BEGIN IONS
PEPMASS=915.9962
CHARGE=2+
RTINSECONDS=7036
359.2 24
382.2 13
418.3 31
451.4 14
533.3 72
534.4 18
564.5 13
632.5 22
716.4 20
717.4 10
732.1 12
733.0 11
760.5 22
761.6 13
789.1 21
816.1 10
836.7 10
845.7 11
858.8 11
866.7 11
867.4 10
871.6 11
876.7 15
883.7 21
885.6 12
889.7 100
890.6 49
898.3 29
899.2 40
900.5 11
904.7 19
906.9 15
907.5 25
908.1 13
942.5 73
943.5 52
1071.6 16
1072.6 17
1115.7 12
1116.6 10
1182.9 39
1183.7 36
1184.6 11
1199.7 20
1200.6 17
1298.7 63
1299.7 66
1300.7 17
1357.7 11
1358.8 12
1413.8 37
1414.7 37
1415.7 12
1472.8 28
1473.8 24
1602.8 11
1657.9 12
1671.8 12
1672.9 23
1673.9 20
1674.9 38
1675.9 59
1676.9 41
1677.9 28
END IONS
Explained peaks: y3 at 359.2, y6 at 716.4, y8 at 942.5, y9 at 1071.6, y10 at 1199.7, y11 at 1298.7, y12 at 1413.8, b1 at 418.3, b2 at 533.3, b3 at 632.5, b4 at 760.5, b5 at 889.7, b7 at 1115.7, b9 at 1357.7, b10 at 1472.8, b5-H2O at 871.6, precursor-H2O^2 at 906.9, b2 iso1 at 534.4, y6 iso1 at 717.4, b4 iso1 at 761.6, b5 iso1 at 890.6, y8 iso1 at 943.5, b7 iso1 at 1116.6, y10 iso1 at 1200.6, y12 iso1 at 1414.7, b10 iso1 at 1473.8
First choice: (tmtpro)-IDVQEPELEDLAR (confidence 99%)
Formula: C73[13C]7H132N18[15N]2O28 | Precursor mass error: +4.5 ppm | Intensity explained: 51% | Precursor neutral mass: 1829.978 Da | Order not shown by the fragments: P6-E7, L8-E9, L11-R13

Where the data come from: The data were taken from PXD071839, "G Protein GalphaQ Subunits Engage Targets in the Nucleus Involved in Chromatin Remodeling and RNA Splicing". Biological source: Homo sapiens. The sample: strain: HEK293A; material: cells; extract: streptavidin pulldown of biotinylated proteins; multiplexed conditions: Galphaq(Q209L)-TurboID, Galphaq(wild type)-TurboID, TurboID-CaaX control. Protein digestion was performed with trypsin. Peptides were fragmented with CID and the spectra were recorded on Orbitrap Fusion. Low-resolution MS/MS; allow 0.5 m/z on fragment masses.